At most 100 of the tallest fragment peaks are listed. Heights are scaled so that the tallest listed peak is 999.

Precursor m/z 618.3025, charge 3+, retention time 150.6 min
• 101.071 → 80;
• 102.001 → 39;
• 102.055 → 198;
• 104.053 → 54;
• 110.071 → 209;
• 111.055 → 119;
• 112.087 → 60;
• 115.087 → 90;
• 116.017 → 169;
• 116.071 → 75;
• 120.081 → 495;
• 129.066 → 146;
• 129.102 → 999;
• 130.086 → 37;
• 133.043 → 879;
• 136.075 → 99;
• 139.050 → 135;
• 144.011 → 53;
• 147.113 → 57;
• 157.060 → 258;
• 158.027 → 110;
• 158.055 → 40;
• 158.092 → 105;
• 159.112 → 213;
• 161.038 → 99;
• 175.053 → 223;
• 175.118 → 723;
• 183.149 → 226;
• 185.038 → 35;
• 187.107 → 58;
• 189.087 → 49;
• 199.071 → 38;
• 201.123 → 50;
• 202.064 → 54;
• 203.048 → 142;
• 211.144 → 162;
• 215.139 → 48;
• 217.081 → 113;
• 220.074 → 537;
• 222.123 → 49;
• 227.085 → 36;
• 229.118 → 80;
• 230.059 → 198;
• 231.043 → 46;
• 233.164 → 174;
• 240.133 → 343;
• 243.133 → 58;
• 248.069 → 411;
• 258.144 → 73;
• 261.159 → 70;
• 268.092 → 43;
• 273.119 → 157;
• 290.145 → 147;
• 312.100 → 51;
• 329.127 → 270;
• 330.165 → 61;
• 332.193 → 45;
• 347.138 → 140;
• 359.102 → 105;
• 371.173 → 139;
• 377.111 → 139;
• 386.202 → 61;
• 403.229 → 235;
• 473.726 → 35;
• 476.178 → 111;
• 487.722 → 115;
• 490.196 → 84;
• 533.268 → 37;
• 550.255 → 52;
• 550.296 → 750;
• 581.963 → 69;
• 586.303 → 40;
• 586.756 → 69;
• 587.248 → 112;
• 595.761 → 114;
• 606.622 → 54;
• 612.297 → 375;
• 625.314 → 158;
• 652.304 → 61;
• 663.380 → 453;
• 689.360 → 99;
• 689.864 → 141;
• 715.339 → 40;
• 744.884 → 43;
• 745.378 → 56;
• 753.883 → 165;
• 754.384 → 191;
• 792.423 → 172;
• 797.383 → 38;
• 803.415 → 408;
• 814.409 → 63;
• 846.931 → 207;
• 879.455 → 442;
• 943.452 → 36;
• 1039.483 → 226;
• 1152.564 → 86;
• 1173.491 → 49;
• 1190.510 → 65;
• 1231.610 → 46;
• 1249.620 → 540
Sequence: C[+57.0215]SVEKPLC[+57.0215]SEIFLDR (99%)
Monoisotopic mass: 1851.8859 Da
Error: -0.1 ppm
Cleavages seen: 14 of 14
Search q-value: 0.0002
Taxon: Brugia malayi
Stretches of unproven order: none
Fragment ions: y1 175.118, y2 290.145, y3 403.229, y4 550.296, y5 663.380, y5++ 332.193, y6 792.423, y7 879.455, y8 1039.483, y9 1152.564, y10 1249.620, y10++ 625.314, y11++ 689.360, y12++ 753.883, y13++ 803.415, y14++ 846.931, b2 248.069, b3 347.138, b4 476.178, b7 814.409, b8++ 487.722, b10 1190.510, b10++ 595.761, b11++ 652.304, y1-NH3 158.092, y2-NH3 273.119, y3-NH3 386.202, y4-NH3 533.268, y10-H2O 1231.610, y12-H2O++ 744.884, b2-H2O 230.059, b3-H2O 329.127, b5-NH3 587.248, b7-NH3 797.383, b10-NH3 1173.491, b10-H2O++ 586.756, a1 133.043, a2 220.074, precursor-H2O+++ 612.297, int SV-CO 159.112, int PL-CO 183.149, int SV 187.107, int SE-CO 189.087, int SE-H2O 199.071, int VE-CO 201.123, int PL 211.144, int EI-CO 215.139, int SE 217.081, int VE 229.118, int IF-CO 233.164, int EK-H2O 240.133, int EI 243.133, int EK 258.144, int IF 261.159, int SEI 330.165, int C[+57.0215]SE-H2O 359.102, int PLC[+57.0215] 371.173, int C[+57.0215]SE 377.111, int LC[+57.0215]SE 490.196, E immonium 102.055, R-NH3 immonium 112.087, F immonium 120.081, y11++ isotope 689.864, y12-H2O++ isotope 745.378, y12++ isotope 754.384

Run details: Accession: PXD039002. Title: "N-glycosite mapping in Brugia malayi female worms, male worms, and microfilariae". The sample originates from Brugia malayi. The study maps N-linked glycosylation sites across the proteome of the filarial parasite Brugia malayi at three host stages: adult female worms, adult male worms and microfilariae. Tryptic peptides were deglycosylated with PNGase F in 18O water, either without enrichment (total) or after Fbs1-GYR enrichment of N-glycopeptides. Each stage sample was a pooled lysate analysed in technical triplicate. For digestion, trypsin was used. Source instrument: Q Exactive.